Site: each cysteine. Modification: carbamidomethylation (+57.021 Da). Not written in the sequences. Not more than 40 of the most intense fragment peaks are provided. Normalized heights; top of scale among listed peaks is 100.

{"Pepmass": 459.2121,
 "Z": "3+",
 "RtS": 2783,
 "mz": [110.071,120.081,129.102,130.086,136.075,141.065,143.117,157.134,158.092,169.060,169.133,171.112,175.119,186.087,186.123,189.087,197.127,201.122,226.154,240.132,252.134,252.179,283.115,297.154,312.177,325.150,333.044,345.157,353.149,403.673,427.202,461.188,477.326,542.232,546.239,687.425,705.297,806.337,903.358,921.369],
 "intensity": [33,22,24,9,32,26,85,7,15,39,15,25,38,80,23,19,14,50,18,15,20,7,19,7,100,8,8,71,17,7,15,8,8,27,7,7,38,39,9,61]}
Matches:
1. ANVGIDTYDDHR 99%
PTMs: none | Calculated mass: 1374.6164 Da | Matched intensity: 64% | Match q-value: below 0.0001 | Precursor neutral mass: 1374.614 Da | Order taken from the database: A1-N2, G4-I5
Assigned peaks: 175.119 (y1), 312.177 (y2), 427.202 (y3), 542.232 (y4), 705.297 (y5), 353.149 (y5²⁺), 806.337 (y6), 403.673 (y6²⁺), 921.369 (y7), 461.188 (y7²⁺), 546.239 (y9²⁺), 186.087 (b2), 903.358 (y7-H2O), 169.060 (b2-NH3), 325.150 (b4-NH3), 158.092 (a2), 143.117 (internal-GI-CO), 171.112 (internal-GI), 110.071 (immonium H), 136.075 (immonium Y)

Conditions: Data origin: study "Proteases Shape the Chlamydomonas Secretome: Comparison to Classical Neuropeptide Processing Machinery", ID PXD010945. The material is from Chlamydomonas reinhardtii. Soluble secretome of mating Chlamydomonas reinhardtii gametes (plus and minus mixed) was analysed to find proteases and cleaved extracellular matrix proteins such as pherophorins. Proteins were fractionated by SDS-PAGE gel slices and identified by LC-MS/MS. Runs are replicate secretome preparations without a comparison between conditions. Experimental condition: material: soluble secretome of mating gametes; extract: SDS-PAGE gel slice, tryptic digest. The proteins underwent trypsin digestion. Spectrometer: Orbitrap Fusion.